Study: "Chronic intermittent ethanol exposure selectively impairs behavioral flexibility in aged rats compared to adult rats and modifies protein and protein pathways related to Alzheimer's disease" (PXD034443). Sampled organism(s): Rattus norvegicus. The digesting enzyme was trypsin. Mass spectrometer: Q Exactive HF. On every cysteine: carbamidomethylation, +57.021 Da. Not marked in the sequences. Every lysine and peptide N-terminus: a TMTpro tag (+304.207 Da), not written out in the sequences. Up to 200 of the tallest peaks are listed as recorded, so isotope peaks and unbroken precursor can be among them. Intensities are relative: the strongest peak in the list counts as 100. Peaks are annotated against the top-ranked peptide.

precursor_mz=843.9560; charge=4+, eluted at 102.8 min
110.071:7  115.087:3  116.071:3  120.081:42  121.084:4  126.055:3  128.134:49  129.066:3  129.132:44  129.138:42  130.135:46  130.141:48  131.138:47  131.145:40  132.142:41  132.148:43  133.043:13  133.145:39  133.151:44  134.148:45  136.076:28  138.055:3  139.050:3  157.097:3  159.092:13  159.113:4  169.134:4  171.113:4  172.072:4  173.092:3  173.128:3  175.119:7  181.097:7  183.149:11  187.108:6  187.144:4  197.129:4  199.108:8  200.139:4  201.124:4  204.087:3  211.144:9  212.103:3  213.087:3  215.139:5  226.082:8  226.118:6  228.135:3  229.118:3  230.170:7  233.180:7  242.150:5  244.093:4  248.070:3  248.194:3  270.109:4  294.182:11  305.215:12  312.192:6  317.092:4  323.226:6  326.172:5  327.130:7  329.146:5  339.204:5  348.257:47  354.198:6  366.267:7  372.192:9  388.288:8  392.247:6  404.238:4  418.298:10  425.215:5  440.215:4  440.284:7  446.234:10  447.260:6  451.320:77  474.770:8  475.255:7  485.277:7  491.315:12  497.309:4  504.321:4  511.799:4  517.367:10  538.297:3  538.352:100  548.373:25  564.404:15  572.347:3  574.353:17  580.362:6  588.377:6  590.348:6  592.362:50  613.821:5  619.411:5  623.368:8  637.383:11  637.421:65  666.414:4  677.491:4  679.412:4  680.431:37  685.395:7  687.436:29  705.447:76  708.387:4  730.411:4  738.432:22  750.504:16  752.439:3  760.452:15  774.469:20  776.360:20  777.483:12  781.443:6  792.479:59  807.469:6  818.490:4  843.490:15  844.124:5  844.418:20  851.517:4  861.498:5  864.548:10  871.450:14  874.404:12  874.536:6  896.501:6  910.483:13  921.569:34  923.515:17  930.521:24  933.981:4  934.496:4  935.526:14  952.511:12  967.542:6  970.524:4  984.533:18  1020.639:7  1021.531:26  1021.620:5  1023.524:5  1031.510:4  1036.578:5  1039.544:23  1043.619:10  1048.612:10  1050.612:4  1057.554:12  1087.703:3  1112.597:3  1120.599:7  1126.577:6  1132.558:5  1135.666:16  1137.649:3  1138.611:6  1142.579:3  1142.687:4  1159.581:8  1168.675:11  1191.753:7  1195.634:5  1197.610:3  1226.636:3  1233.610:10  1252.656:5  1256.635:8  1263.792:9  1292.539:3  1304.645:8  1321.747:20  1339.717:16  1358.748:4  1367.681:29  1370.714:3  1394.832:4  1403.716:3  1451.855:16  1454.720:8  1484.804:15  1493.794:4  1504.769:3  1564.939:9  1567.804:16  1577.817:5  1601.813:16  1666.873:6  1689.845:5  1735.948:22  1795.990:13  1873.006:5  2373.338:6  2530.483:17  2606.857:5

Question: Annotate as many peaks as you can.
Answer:
128.134 → reporter
129.132 → reporter
129.138 → reporter
130.135 → reporter
130.141 → reporter
131.138 → reporter
131.145 → reporter
132.142 → reporter
132.148 → reporter
133.043 → immonium C(cam)
133.145 → reporter
133.151 → reporter
134.148 → reporter
136.076 → immonium Y
157.097 → VG internal
159.092 → immonium W
159.113 → SV-CO internal
171.113 → PT-CO internal
172.072 → GN internal
173.128 → VT-CO internal
181.097 → PT-H2O internal
183.149 → PL-CO internal
187.108 → SV internal
187.144 → TI-CO internal
197.129 → TI-H2O internal
199.108 → PT internal
200.139 → NL-CO internal
201.124 → VT internal
211.144 → PL internal
213.087 → DP internal
215.139 → TI internal
228.135 → NL internal
248.070 → SC internal
270.109 → GDP internal
294.182 → LPT-H2O internal
305.215 → cleaved tag
312.192 → LPT internal
326.172 → DPL internal
327.130 → GGDP internal
329.146 → VGGD internal
392.247 → b1+
451.320 → y1+
475.255 → PTLY internal
491.315 → b2+
538.352 → y2+
574.353 → b3-H2O+
592.362 → b3+
619.411 → y3-H2O+
637.421 → y3+
685.395 → PLPTLY internal
687.436 → b4-H2O+
705.447 → b4+
750.504 → y4+
774.469 → b5-H2O+
776.360 → PTLYWD internal
792.479 → b5+
864.548 → y5+
921.569 → y6+
934.496 → b6-H2O+
952.511 → b6+
1020.639 → y7+
1021.531 → b7-H2O+
1039.544 → b7+
1120.599 → b8-H2O+
1135.666 → y8+
1138.611 → b8+
1195.634 → b9+
1252.656 → b10+
1321.747 → y9+
1367.681 → b11+
1484.804 → y10+
1577.817 → b13+
1795.990 → y13+

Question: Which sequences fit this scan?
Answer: SVTISCSVGGDPLPTLYWDVGNLVSK
Certainty: almost certain